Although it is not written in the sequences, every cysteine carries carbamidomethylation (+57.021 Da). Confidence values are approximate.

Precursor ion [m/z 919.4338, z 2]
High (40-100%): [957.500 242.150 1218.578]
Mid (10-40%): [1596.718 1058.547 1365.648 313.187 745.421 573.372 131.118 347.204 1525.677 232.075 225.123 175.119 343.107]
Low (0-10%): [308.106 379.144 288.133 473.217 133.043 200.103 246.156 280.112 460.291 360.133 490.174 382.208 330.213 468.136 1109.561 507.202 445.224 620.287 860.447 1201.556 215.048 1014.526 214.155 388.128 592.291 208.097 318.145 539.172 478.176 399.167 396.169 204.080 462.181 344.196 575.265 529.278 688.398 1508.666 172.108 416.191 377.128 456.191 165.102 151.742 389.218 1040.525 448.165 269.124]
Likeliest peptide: IQACFCTPDGDLITAR 0.99
Modifications: only the fixed ones
Theoretical neutral mass: 1836.8499 Da
Error: +1.7 ppm
Protein: Mitochondrial small ribosomal subunit Rsm22 (LtaPh_2403200, A0A640KIN5)
Precursor neutral mass: 1836.853 Da
Fragment ions: y_1 = 175.119, y_2 = 246.156, y_3 = 347.204, y_4 = 460.291, y_5 = 573.372, y_6 = 688.398, y_7 = 745.421, y_8 = 860.447, y_9 = 957.500, y_10 = 1058.547, y_11 = 1218.578, y_12 = 1365.648, y_13 = 1525.677, y_14 = 1596.718, b_2 = 242.150, b_3 = 313.187, b_4 = 473.217, b_5 = 620.287, y_11-17 = 1201.556, b_2-17 = 225.123, b_4-17 = 456.191, a_2 = 214.155, a_4 = 445.224, a_5 = 592.291, QA-28 internal = 172.108, QA internal = 200.103, AC-28 internal = 204.080, AC internal = 232.075, CF-28 internal = 280.112, CF internal = 308.106, QAC internal = 360.133, ACF internal = 379.144, CFC internal = 468.136, QACF internal = 507.202, ACFC internal = 539.172, immonium C(cam) = 133.043

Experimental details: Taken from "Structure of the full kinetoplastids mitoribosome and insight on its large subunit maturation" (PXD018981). Organisms in this study: Leishmania tarentolae and Trypanosoma cruzi cruzi. Cleaved with trypsin. Fragmentation was carried out by HCD, with Q Exactive as the instrument.